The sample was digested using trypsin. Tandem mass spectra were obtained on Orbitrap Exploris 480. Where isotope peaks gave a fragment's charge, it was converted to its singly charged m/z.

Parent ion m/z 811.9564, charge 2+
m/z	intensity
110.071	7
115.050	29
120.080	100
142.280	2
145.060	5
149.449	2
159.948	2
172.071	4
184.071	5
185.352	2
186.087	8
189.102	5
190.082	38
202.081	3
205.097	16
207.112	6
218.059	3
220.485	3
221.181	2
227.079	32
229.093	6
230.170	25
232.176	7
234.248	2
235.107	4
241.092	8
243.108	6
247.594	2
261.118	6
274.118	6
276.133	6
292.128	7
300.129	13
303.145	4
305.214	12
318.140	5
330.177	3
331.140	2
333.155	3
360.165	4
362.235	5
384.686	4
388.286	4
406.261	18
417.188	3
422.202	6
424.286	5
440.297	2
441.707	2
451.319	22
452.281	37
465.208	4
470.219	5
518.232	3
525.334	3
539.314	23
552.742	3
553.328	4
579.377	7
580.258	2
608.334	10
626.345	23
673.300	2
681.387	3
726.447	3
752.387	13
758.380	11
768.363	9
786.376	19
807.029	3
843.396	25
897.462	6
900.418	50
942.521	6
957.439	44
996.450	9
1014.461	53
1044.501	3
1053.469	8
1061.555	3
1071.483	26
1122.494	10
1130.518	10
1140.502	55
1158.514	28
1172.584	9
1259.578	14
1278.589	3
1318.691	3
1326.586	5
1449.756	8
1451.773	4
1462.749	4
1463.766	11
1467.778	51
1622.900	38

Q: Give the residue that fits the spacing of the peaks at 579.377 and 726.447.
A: For a gap of 147.070, the match is phenylalanine (F), with residue mass 147.068.

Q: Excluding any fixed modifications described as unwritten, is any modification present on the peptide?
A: Yes. To be listed: a TMTpro tag on the N-terminus and a TMTpro tag on K8.

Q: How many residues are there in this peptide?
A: A total of 8 residues.

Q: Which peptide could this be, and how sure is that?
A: [TMTpro]-TFQESFQK[TMTpro], 0.95

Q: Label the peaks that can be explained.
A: 120.080 immonium F; 305.214 intact tag; 406.261 b1+; 451.319 y1+; 525.334 a2+; 553.328 b2+; 579.377 y2+; 681.387 b3+; 726.447 y3+; 897.462 b5+; 942.521 y5+; 1172.584 b7+; 1622.900 prec+

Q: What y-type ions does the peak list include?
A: y1, y2, y3 and y5.

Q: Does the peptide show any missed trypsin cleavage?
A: Zero.

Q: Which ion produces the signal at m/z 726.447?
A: m/z 726.447 corresponds to y3+, i.e. the last 3 residues (FQK), charge 1+.

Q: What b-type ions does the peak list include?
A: b1, b2, b3, b5 and b7.